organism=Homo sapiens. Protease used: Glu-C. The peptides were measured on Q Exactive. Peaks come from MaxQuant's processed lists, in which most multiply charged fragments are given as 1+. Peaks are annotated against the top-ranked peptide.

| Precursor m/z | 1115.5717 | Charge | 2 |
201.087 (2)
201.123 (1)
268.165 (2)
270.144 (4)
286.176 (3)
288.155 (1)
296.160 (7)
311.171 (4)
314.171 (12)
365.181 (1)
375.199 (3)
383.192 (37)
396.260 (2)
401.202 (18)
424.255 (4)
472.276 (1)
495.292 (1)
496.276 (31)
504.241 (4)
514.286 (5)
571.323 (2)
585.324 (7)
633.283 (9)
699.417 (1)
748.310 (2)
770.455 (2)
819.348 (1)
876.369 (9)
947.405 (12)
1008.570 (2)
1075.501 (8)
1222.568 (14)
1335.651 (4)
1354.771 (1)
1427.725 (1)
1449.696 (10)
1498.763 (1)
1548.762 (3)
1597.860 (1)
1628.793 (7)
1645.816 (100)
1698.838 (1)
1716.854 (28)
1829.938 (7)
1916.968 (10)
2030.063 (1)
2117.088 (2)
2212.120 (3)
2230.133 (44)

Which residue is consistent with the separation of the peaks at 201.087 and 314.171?
The step is 113.084; leucine or isoleucine (L/I) has residue mass 113.084 and matches it.

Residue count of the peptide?
The peptide has 21 residues.

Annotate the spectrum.
201.087 [b2]; 201.123 [internal-SL]; 268.165 [internal-APV]; 270.144 [internal-SLS-H2O]; 286.176 [a3]; 288.155 [internal-SLS]; 296.160 [b3-H2O]; 311.171 [internal-PVN]; 314.171 [b3]; 375.199 [y3]; 383.192 [b4-H2O]; 401.202 [b4]; 424.255 [internal-PVNI]; 496.276 [b5-H2O]; 504.241 [y4]; 514.286 [b5]; 571.323 [internal-PVNIF]; 585.324 [b6]; 633.283 [y5]; 699.417 [internal-PVNIFK]; 748.310 [y6]; 819.348 [y7]; 876.369 [y8]; 947.405 [y9]; 1008.570 [b10]; 1075.501 [y10]; 1222.568 [y11]; 1335.651 [y12]; 1354.771 [b13]; 1449.696 [y13]; 1548.762 [y14]; 1597.860 [b16]; 1628.793 [y15-NH3]; 1645.816 [y15]; 1698.838 [y16-H2O]; 1716.854 [y16]; 1829.938 [y17]; 1916.968 [y18]; 2030.063 [y19]; 2117.088 [y20]; 2230.133 [precursor]

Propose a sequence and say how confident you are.
[Acetyl]-ASLSLAPVNIFKAGADEERAE
Est. probability: 0.99
Lower-ranked matches: -